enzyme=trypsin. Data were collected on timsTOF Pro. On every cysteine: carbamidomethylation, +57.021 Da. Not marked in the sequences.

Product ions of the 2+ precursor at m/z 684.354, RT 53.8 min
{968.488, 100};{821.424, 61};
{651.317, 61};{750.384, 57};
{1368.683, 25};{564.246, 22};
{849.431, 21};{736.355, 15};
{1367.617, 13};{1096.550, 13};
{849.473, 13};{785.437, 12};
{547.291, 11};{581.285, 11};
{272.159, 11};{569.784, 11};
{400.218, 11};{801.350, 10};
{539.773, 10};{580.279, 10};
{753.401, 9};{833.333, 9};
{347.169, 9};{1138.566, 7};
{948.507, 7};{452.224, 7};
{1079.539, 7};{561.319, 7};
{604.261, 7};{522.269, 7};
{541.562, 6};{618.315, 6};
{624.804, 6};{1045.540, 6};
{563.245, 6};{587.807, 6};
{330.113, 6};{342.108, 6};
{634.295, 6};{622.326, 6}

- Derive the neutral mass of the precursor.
  Applying (m/z − 1.00728) × 2 yields 1366.693 Da.

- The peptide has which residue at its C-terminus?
  R (arginine).

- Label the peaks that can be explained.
  - 452.224: y3+
- 580.279: y4+
- 651.317: y5+
- 750.384: y6+
- 821.424: y7+
- 968.488: y8+
- 1096.550: y9+
- 272.159: b3+
- 400.218: b4+
- 547.291: b5+
- 618.315: b6+
- 1079.539: b10+
- 563.245: y4-NH3+
- 634.295: y5-NH3+
- 347.169: internal QFA

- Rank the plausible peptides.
  1) SALQFAVAQYNR | high, 99%

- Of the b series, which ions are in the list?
  b3, b4, b5, b6 and b10.

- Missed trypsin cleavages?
  There are none.

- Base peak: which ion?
  mz=968.488; ion=y8+; description=the last 8 residues (FAVAQYNR), charge 1+

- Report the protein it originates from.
  Cystatin C (Amyloid angiopathy and cerebral hemorrhage) (cst3, A0A6P6L6R0, Carassius auratus), residues 37 to 48.